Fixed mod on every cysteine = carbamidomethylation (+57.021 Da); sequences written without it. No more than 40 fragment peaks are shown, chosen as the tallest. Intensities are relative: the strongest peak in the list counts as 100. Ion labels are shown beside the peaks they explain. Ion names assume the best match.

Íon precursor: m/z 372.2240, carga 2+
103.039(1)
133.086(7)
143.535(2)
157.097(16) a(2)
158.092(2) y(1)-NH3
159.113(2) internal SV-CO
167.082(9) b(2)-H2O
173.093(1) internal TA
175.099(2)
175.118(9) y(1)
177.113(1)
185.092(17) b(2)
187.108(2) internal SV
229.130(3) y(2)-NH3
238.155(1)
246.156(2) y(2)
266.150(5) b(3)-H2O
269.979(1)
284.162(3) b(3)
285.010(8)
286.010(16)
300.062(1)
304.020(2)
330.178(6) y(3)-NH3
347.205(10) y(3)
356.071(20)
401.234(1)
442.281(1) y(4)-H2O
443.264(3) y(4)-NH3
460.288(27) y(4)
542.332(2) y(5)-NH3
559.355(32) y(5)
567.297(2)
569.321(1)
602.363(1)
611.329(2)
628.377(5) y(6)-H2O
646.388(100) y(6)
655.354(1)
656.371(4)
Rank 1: PSVLTAR
Conf.: 99%
Mods: none | Molecular formula: C32H58N10O10 | Calculated mass: 742.4337 Da | Explained intensity: 78% | Bond coverage: 6 of 6 | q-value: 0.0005 | From protein: Probable 2-methylcitrate dehydratase (PDH1, Q12428)

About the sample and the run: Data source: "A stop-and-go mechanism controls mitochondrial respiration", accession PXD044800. Sampled organism(s): Saccharomyces cerevisiae. Digestion enzyme: trypsin. Note that the instrument was Orbitrap Exploris 480.